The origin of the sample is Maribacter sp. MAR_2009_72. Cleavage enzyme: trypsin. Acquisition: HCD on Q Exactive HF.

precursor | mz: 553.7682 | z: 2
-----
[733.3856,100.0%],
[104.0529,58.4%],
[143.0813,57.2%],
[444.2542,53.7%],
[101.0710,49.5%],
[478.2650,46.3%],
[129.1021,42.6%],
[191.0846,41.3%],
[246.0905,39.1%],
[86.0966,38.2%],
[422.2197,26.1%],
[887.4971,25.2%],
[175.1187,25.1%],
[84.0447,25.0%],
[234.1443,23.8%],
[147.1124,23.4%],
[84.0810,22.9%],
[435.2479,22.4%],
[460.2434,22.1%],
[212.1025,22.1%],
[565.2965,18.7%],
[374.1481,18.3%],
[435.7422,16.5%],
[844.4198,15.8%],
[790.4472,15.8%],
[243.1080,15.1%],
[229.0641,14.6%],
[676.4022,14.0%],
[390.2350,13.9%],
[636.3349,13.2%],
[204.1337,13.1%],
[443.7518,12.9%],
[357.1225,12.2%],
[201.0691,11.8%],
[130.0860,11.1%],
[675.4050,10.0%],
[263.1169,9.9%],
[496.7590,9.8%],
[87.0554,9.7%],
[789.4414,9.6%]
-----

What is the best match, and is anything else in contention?
MNQPASPFSK
Match confidence: almost certain

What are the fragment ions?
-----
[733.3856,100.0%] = y(7),
[104.0529,58.4%] = M immonium,
[143.0813,57.2%] = n/a,
[444.2542,53.7%] = n/a,
[101.0710,49.5%] = Q immonium,
[478.2650,46.3%] = y(4),
[129.1021,42.6%] = y(1)-H2O,
[191.0846,41.3%] = n/a,
[246.0905,39.1%] = b(2),
[86.0966,38.2%] = n/a,
[422.2197,26.1%] = y(8)-H2O^2+,
[887.4971,25.2%] = n/a,
[175.1187,25.1%] = n/a,
[84.0447,25.0%] = Q-NH3 immonium,
[234.1443,23.8%] = y(2),
[147.1124,23.4%] = y(1),
[84.0810,22.9%] = K-NH3 immonium,
[435.2479,22.4%] = n/a,
[460.2434,22.1%] = n/a,
[212.1025,22.1%] = n/a,
[565.2965,18.7%] = y(5),
[374.1481,18.3%] = b(3),
[435.7422,16.5%] = n/a,
[844.4198,15.8%] = y(8)-NH3,
[790.4472,15.8%] = n/a,
[243.1080,15.1%] = NQ internal,
[229.0641,14.6%] = b(2)-NH3,
[676.4022,14.0%] = n/a,
[390.2350,13.9%] = n/a,
[636.3349,13.2%] = y(6),
[204.1337,13.1%] = n/a,
[443.7518,12.9%] = n/a,
[357.1225,12.2%] = b(3)-NH3,
[201.0691,11.8%] = n/a,
[130.0860,11.1%] = y(1)-NH3,
[675.4050,10.0%] = n/a,
[263.1169,9.9%] = n/a,
[496.7590,9.8%] = n/a,
[87.0554,9.7%] = N immonium,
[789.4414,9.6%] = n/a
-----

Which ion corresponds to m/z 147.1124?
m/z 147.1124 = y(1); the last residue (K), charge 1+.

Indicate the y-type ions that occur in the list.
y1, y2, y4, y5, y6 and y7.